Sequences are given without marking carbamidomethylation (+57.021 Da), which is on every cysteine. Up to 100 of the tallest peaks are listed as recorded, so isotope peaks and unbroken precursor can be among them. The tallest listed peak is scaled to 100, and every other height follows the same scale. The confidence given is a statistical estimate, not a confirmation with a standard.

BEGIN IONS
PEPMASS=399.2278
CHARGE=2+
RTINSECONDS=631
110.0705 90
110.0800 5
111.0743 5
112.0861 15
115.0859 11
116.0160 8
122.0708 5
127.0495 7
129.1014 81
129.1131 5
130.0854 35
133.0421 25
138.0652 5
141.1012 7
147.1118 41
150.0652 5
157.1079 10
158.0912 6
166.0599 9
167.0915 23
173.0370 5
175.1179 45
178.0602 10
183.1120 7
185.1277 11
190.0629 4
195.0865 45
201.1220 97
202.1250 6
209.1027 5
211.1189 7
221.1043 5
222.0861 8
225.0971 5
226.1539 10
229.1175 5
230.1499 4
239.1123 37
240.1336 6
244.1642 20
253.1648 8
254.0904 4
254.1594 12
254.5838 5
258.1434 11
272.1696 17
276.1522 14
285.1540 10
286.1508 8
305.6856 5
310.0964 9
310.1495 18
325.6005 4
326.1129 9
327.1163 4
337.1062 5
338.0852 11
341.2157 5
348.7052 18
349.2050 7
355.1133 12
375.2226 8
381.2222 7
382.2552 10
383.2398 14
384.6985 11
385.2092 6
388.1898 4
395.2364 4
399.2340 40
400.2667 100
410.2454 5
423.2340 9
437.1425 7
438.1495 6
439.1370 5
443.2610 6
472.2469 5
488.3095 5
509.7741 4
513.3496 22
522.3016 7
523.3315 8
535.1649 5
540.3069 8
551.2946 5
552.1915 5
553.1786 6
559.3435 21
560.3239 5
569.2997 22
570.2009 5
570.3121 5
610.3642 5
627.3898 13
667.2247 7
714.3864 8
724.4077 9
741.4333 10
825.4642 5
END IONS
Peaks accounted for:
m/z 147.1118: y1 +K
m/z 276.1522: y2 +E
m/z 375.2226: y3 +V
m/z 488.3095: y4 +L
m/z 559.3435: y5 +A
m/z 348.7052: y6^2+ +H
m/z 239.1123: b2 +TH
m/z 310.1495: b3 +A
m/z 423.2340: b4 +L
m/z 522.3016: b5 +V
m/z 129.1014: y1-H2O
m/z 130.0854: y1-NH3
m/z 258.1434: y2-H2O
m/z 221.1043: b2-H2O
m/z 211.1189: a2
m/z 395.2364: a4
m/z 110.0705: imm(H)
m/z 111.0743: imm(H) iso1
m/z 349.2050: y6^2+ iso1
Peptide call: THALVEK - 99%
Bonds covered: 6 of 6; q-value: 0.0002; Neutral mass: 796.441 Da

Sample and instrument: Digestion: trypsin. Fragment spectra were generated by HCD and measured on Orbitrap Exploris 480.